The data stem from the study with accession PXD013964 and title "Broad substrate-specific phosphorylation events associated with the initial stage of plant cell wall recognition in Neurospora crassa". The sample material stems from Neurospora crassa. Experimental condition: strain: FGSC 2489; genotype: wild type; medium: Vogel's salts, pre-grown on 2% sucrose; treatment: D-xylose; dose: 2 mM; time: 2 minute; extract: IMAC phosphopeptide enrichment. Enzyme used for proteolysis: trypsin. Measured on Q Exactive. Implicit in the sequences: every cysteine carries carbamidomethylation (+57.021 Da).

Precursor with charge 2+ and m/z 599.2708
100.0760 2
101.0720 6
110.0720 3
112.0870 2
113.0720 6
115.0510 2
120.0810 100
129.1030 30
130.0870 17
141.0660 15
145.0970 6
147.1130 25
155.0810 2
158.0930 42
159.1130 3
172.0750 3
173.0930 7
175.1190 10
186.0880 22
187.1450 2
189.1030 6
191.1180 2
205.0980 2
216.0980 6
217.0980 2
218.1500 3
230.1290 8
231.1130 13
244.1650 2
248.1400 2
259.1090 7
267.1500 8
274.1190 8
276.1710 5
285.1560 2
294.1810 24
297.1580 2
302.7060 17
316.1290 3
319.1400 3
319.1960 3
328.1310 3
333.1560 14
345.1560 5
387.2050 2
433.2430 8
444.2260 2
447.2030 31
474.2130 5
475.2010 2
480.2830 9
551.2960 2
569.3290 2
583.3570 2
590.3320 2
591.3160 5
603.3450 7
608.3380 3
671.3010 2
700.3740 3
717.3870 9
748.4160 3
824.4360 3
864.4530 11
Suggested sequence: QFS(ph)FQSVFK
Assignment confidence: confident, 99%
Modified residues: phosphorylation on S3
Elemental formula: C54H77N12O17P
Precursor error: +0.3 ppm
Bond coverage: 4 of 8
From protein: DUF803 domain membrane protein (NCU04457, Q7RYF0)
Protein positions: 584-592
Neutral mass: 1196.527 Da
Explained peaks: 147.1130 -> y1, 294.1810 -> y2, 480.2830 -> y4, 608.3380 -> y5, 129.1030 -> y1-H2O, 130.0870 -> y1-NH3, 276.1710 -> y2-H2O, 590.3320 -> y5-H2O, 591.3160 -> y5-NH3, 824.4360 -> y7-H3PO4, 259.1090 -> b2-NH3, 345.1560 -> b3-H3PO4, 101.0720 -> a1, 248.1400 -> a2, 120.0810 -> imm. F